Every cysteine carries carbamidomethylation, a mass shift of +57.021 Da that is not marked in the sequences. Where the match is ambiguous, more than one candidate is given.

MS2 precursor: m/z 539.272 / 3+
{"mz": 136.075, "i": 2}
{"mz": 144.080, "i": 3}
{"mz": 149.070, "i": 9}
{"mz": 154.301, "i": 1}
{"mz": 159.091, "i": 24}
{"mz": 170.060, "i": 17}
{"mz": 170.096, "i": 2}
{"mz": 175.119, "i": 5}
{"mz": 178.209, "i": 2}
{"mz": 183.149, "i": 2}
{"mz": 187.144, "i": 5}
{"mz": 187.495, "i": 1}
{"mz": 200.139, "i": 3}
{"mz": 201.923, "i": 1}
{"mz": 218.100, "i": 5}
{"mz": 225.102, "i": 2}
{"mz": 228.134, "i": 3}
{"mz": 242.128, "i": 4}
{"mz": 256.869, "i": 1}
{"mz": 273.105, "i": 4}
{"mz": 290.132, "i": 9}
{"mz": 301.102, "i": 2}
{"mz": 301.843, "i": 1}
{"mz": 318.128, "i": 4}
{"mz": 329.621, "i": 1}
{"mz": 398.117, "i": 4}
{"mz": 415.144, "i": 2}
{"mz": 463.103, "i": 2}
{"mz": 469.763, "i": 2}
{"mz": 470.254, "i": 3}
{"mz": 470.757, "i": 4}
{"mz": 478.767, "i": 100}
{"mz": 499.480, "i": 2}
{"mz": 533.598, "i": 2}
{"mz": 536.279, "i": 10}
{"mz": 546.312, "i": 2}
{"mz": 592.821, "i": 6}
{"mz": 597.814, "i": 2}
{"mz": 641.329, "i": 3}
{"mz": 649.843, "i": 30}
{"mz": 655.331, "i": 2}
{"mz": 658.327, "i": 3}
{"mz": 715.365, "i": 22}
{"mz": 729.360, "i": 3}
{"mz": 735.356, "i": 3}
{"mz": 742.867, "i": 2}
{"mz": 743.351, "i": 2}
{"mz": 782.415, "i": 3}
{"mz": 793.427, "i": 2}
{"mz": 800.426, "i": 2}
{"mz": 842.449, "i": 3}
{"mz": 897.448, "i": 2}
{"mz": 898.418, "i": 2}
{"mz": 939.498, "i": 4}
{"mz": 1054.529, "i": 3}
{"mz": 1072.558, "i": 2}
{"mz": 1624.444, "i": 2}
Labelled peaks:
175.119  y1
546.312  y4
478.767  y8^2
536.279  y9^2
592.821  y10^2
649.843  y11^2
715.365  y12^2
318.128  b2
658.327  y5-NH3
729.360  y6-NH3
842.449  y7-NH3
939.498  y8-NH3
469.763  y8-H2O^2
470.254  y8-NH3^2
1054.529  y9-NH3
641.329  y11-NH3^2
415.144  b3-NH3
290.132  a2
533.598  p-NH3^3
200.139  internal NI-CO
228.134  internal NI
159.091  W immonium
Shortlist:
#1 WMNIDPLAEQSRR (0.99)
PTMs: none; Molecular formula: C69H110N22O21S; Theoretical neutral mass: 1614.7937 Da; Backbone bonds with an ion: 7 of 12; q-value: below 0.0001; Observed mass: 1614.794 Da; Residues whose order the peaks leave open: P6-E9, Q10-R12

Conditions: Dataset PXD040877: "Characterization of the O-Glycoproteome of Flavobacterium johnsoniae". In terms of species, the sample is from Flavobacterium johnsoniae UW101. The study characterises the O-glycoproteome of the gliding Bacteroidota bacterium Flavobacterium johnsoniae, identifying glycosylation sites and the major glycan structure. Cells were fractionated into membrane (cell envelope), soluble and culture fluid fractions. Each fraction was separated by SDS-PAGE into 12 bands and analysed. Recorded for this sample: strain: UW101; extract: SDS-PAGE gel bands, trypsin digest. The protease here was trypsin. The mass spectrometer was Orbitrap Fusion Lumos.